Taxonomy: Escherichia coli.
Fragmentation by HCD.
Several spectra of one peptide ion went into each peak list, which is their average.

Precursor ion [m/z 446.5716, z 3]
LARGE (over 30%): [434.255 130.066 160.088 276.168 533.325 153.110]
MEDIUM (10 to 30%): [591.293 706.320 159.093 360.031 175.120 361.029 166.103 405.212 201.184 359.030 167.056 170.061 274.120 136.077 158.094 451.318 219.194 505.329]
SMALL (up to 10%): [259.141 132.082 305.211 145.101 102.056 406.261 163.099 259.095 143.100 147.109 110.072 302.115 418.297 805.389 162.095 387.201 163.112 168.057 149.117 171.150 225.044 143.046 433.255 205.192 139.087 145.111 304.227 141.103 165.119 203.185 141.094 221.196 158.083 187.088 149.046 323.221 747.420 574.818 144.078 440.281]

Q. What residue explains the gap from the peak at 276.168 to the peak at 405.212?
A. The difference is 129.044, which corresponds to glutamate (E), residue mass 129.043.

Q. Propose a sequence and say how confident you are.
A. [iTRAQ8plex]-EVVDWETR
Assignment confidence: 0.99
Next best: none

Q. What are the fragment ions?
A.
imm. E: 102.056
y1-NH3: 158.094
imm. W: 159.093
y1: 175.120
y2-NH3: 259.141
internal DW-CO: 274.120
y2: 276.168
internal DW: 302.115
whole tag: 305.211
y3-H2O: 387.201
y3: 405.212
a1: 406.261
b1: 434.255
a2: 505.329
b2: 533.325
y4: 591.293
y5: 706.320
b4: 747.420
y6: 805.389

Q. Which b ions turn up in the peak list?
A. b1, b2 and b4.